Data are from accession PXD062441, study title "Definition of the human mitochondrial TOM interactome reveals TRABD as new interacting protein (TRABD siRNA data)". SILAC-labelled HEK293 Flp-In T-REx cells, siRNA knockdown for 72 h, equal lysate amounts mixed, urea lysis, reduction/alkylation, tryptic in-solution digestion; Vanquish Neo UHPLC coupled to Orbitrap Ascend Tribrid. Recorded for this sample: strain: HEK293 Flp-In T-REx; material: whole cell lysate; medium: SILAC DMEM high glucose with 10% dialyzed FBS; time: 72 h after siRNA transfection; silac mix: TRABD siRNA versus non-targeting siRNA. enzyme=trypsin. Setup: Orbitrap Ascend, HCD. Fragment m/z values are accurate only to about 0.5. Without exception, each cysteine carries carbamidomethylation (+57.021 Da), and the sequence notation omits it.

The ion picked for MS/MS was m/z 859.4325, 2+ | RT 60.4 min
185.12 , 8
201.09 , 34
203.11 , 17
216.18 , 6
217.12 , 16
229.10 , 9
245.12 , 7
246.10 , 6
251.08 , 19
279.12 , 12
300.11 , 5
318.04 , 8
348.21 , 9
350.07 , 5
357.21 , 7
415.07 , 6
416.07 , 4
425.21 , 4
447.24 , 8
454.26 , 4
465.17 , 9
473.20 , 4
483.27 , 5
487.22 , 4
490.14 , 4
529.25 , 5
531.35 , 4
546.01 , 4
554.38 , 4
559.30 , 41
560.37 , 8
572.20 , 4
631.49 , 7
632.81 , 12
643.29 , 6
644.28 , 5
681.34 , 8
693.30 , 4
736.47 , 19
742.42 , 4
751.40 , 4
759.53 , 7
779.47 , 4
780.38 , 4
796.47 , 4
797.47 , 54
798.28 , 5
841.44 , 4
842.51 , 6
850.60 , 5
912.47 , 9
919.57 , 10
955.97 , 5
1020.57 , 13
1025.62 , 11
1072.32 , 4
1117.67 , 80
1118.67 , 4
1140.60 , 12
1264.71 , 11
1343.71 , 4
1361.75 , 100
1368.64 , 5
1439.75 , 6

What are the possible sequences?
DLQPFPTCQALVYR[+10.0083]
Estimated confidence: secure, 99%

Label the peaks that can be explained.
185.12 (y1); 201.09 (a2); 229.10 (b2); 348.21 (y2); 357.21 (b3); 447.24 (y3); 454.26 (b4); 559.30 (y9^2); 560.37 (y4); 631.49 (y5); 632.81 (y10^2); 681.34 (b6-NH3); 736.47 (y12-H2O^2); 742.42 (y6-NH3); 759.53 (y6); 850.60 (p-H2O^2); 919.57 (y7); 1020.57 (y8); 1117.67 (y9); 1118.67 (y9 iso1); 1140.60 (b10-H2O); 1264.71 (y10); 1343.71 (y11-H2O); 1361.75 (y11)

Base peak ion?
m/z 1361.75 is identified as y11, representing the last 11 residues (PFPTCQALVYR), charge 1+.

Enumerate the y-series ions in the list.
y1, y2, y3, y4, y5, y6, y7, y8, y9, y10 and y11.